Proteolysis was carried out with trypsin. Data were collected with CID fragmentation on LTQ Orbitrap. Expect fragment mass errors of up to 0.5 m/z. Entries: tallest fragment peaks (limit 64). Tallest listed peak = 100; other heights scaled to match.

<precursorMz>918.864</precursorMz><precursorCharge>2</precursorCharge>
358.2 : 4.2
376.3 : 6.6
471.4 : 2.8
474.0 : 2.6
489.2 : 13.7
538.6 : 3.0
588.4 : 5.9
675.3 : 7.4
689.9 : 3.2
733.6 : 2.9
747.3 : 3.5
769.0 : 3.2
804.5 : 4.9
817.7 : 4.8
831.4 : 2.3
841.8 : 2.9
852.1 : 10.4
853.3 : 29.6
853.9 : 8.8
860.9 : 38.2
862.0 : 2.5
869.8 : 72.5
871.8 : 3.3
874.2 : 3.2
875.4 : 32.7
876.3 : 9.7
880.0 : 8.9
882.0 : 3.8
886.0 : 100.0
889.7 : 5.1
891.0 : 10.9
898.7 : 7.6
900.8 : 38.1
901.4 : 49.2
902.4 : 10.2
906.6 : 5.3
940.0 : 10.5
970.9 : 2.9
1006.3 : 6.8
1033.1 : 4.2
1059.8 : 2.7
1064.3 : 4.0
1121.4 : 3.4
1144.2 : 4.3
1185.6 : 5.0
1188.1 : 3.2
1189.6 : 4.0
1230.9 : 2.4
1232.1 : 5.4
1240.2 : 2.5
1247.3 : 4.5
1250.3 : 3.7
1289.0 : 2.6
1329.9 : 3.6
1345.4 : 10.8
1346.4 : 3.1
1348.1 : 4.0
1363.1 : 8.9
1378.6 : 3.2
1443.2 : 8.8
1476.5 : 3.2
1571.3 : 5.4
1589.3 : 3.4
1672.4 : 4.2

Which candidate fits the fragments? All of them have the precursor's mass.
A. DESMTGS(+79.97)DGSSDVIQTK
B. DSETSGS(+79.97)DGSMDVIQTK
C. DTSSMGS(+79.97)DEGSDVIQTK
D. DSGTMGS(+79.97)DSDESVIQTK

D, namely DSGTMGS(+79.97)DSDESVIQTK. How many b and y ions match? 6 for A, 7 for B, 6 for C and 16 for D.

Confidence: good
Marked peaks:
  358.2 y3-H2O
  376.3 y3
  474.0 b5-H2O
  489.2 y4
  588.4 y5
  675.3 y6
  689.9 y13-H3PO4++
  769.0 y15-H3PO4++
  804.5 y7
  860.9 y16++
  869.8 precursor-H3PO4++
  1006.3 y9
  1033.1 b10
  1064.3 b11-H3PO4
  1121.4 y10
  1144.2 b11-H2O
  1250.3 b13-H3PO4
  1345.4 y12
  1346.4 y12 iso1
  1378.6 y13-H3PO4
  1443.2 b14-H2O
  1476.5 y13
  1589.3 b15
  1672.4 b16-H2O